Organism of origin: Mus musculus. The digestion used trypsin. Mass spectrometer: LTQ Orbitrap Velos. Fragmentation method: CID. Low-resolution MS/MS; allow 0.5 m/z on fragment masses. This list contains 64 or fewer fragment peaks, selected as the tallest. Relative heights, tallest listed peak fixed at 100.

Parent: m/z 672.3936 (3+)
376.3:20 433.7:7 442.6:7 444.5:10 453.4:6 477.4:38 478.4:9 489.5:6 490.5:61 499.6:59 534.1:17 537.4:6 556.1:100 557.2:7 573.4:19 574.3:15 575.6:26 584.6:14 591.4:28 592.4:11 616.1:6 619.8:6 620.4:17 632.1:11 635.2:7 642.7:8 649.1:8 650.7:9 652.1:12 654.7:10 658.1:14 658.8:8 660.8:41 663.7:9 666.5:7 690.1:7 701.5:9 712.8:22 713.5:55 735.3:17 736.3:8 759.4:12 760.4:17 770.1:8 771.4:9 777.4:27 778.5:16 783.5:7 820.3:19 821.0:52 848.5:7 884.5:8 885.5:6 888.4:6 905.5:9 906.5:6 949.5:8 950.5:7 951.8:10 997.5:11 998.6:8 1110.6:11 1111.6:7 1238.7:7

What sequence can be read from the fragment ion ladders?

Neutral mass 2014.159 Da (precursor m/z 672.3936, 3+).

The y ions, taken from the C-terminus, build up from water plus a proton (19.018):
y1 376.3: +357.3 = K(+229.16)
y2 477.4: +101.1 = T
y3 591.4: +114.0 = N
y4 777.4: +186.0 = W
y5 905.5: +128.1 = Q
Last y ion to MH+: 1109.7 = unidentified residues

b fragments, read from the N-terminus, starting with one proton (1.007):
b(n) 783.5: +782.5 = unidentified residues
b(n) 884.5: +101.0 = T
b(n) 997.5: +113.0 = L/I
b(n) 1110.6: +113.1 = L/I
b(n) 1238.7: +128.1 = Q

So far the sequence reads {782.5}TLLQWNTK(tmt), with masses in place of the unread parts. L stands for leucine or isoleucine, which have the same mass.

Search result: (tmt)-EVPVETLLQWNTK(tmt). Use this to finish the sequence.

Gap 782.5 -> (tmt)-EVPVE (782.438)
Calculated mass 2014.150 Da; observed 2014.159 Da.

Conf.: firm
Peaks accounted for: 376.3 -> y1; 477.4 -> y2; 591.4 -> y3; 777.4 -> y4; 905.5 -> y5; 453.4 -> y5^2; 783.5 -> b5; 884.5 -> b6; 997.5 -> b7; 499.6 -> b7^2; 1110.6 -> b8; 556.1 -> b8^2; 1238.7 -> b9; 619.8 -> b9^2; 712.8 -> b10^2; 770.1 -> b11^2; 573.4 -> y3-H2O; 759.4 -> y4-H2O; 760.4 -> y4-NH3; 888.4 -> y5-NH3; 537.4 -> b3-H2O; 490.5 -> b7-H2O^2; 666.5 -> parent-H2O^3; 478.4 -> y2 iso1; 592.4 -> y3 iso1; 778.5 -> y4 iso1; 885.5 -> b6 iso1; 906.5 -> y5 iso1; 998.6 -> b7 iso1; 1111.6 -> b8 iso1